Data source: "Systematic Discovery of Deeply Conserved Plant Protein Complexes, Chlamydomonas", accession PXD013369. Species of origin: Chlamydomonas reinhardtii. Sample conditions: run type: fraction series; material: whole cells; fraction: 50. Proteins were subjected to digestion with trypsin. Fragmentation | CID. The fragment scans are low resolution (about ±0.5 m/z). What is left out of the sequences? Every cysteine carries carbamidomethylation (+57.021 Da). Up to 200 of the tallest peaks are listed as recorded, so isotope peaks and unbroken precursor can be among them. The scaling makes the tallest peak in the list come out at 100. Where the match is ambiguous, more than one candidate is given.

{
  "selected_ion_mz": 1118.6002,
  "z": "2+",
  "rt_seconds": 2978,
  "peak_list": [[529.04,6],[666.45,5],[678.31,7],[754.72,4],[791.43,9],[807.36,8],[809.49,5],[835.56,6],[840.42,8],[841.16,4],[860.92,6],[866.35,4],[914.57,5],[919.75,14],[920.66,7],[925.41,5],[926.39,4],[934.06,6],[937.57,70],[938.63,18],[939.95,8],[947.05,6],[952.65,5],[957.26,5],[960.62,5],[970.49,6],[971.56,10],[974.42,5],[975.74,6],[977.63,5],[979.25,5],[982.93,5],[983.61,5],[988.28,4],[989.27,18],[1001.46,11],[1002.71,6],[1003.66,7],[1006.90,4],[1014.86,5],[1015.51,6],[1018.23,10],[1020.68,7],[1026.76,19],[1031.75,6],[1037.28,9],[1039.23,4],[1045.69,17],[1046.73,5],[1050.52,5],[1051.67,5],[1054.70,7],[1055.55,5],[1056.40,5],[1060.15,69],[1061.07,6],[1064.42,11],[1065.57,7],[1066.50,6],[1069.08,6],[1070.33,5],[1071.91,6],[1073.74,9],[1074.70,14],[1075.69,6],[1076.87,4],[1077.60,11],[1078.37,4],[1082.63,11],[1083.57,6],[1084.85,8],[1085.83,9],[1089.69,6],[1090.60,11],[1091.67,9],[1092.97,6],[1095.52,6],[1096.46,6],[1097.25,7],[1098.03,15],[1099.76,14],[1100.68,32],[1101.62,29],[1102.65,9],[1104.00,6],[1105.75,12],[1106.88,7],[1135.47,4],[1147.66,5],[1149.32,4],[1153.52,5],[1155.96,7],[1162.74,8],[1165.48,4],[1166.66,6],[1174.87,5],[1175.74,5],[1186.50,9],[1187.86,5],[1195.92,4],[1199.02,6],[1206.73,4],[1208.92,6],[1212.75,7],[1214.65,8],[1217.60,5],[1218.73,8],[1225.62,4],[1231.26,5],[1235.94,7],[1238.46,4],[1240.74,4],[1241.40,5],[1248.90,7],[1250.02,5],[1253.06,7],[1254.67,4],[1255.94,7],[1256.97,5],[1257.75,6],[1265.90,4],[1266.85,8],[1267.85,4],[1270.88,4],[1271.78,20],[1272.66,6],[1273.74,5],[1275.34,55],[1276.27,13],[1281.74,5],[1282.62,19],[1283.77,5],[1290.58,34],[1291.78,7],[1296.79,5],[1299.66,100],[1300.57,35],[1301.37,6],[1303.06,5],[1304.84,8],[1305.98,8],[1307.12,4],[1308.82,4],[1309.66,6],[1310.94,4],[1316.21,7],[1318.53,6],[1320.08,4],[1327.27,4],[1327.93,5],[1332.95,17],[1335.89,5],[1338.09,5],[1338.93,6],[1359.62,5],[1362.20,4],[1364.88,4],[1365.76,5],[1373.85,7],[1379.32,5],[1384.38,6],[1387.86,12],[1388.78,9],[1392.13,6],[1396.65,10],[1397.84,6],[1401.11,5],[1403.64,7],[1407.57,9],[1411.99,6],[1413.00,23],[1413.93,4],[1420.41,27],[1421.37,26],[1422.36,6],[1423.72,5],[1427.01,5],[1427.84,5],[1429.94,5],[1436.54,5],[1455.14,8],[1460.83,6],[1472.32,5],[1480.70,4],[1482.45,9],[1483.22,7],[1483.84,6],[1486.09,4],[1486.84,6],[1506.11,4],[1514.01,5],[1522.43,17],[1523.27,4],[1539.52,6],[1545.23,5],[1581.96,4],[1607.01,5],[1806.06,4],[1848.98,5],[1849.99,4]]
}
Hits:
#1 CRDYVLGHNALPPLLEQLK [strong]
Mods: only the fixed ones
Calculated mass: 2235.1834 Da
Explained intensity: 20%
Cleavages seen: 8 of 18
Protein's organism: Chlamydomonas reinhardtii
Measured neutral mass: 2235.186 Da
Order taken from the database: C1-L6, G7-H8, N9-A10, P13-E16
Peaks accounted for: 1299.66 b11+; 937.57 y8+; 1300.57 b11+ isotope; 1282.62 b11-NH3+; 938.63 y8+ isotope; 989.27 b17++; 1045.69 b18++; 1001.46 b8+; 1396.65 b12+; 1186.50 b10+; 1218.73 y11-NH3+; 840.42 y7+; 807.36 b6+; 1397.84 b12+ isotope; 1848.98 b16+; 1283.77 b11-NH3+ isotope; 1849.99 b16+ isotope